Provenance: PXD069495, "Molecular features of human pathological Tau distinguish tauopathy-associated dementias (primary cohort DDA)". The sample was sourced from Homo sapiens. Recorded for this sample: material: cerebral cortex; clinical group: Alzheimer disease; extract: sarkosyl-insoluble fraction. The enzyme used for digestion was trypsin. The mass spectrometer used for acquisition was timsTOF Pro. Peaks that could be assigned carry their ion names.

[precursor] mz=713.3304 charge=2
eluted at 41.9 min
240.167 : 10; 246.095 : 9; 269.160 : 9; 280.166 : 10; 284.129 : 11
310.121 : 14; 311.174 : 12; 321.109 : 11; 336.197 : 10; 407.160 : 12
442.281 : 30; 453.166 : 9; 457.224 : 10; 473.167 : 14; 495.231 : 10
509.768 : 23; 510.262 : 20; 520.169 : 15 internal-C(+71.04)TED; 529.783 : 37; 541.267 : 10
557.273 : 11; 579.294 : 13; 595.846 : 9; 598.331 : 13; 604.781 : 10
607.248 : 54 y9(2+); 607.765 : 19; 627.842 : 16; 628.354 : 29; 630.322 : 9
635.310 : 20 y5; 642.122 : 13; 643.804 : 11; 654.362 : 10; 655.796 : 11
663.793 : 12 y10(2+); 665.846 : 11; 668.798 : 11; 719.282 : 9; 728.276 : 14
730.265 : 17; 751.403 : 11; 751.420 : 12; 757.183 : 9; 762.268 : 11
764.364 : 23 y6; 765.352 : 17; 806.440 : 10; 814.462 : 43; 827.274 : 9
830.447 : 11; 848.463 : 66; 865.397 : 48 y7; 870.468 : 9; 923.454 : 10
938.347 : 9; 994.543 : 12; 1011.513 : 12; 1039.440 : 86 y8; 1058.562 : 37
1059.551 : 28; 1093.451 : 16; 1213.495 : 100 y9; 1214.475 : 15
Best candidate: VIC(+71.04)C(+71.04)TEDMLEK
Certainty: almost certain
Competing matches: none
Mods: propionamide on C3 and propionamide on C4
Molecular formula: C58H100N14O21S3
Matched intensity: 30%
Cleavages seen: 6 of 10
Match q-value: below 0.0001
Neutral mass: 1424.646 Da
Residues whose order the peaks leave open: D7-K11